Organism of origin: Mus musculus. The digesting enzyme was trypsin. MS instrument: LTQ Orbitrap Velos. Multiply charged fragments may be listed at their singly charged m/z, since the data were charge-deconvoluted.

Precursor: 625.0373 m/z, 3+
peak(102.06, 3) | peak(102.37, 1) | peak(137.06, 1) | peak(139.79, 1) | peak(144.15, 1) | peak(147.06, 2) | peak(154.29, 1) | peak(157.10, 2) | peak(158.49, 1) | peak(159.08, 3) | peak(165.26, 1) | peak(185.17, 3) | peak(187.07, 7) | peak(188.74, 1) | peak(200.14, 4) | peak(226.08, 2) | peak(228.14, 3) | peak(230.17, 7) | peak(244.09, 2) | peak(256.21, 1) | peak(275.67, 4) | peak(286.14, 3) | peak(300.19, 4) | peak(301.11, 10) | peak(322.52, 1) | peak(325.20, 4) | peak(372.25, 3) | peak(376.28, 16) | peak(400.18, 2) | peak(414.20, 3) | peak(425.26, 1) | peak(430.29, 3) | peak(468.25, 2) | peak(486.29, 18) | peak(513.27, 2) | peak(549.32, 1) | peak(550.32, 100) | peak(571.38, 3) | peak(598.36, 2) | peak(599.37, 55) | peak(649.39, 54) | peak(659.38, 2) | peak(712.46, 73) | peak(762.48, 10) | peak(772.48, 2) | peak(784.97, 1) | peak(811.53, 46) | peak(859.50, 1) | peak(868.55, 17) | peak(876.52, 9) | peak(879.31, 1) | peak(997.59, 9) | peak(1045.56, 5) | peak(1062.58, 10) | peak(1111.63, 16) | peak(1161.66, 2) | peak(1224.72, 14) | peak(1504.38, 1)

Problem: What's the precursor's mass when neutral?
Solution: 1872.090 Da = 3 × (m/z − 1.00728).

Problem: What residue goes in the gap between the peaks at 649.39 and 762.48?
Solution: The two peaks differ by 113.09; this matches leucine or isoleucine (L/I), residue mass 113.08.

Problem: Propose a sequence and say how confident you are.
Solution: {"[TMT6plex]-AANILVGENLVC[Propionamide]K[TMT6plex]": "99%"}

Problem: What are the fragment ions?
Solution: 376.28 y1, 550.32 y2, 275.67 y2(2+), 649.39 y3, 325.20 y3(2+), 762.48 y4, 876.52 y5, 1062.58 y7, 1161.66 y8, 372.25 b2, 486.29 b3, 599.37 b4, 712.46 b5, 811.53 b6, 868.55 b7, 997.59 b8, 1111.63 b9, 1224.72 b10, 859.50 y5-17, 1045.56 y7-17, 571.38 a4, 157.10 int(VG), 159.08 int(GE-28), 187.07 int(GE), 200.14 int(NI-28), 228.14 int(NI), 244.09 int(EN), 286.14 int(VGE), 301.11 int(GEN), 400.18 int(VGEN), 414.20 int(GENL), 102.06 Imm-E, 230.17 intact tag

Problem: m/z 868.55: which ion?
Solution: Peak m/z 868.55 -> b7: the first 7 residues (AANILVG), charge 1+.

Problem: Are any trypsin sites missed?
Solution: Missed cleavages: none.

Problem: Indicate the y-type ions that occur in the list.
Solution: y1, y2, y3, y4, y5, y7 and y8.

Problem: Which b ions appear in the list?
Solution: b2, b3, b4, b5, b6, b7, b8, b9 and b10.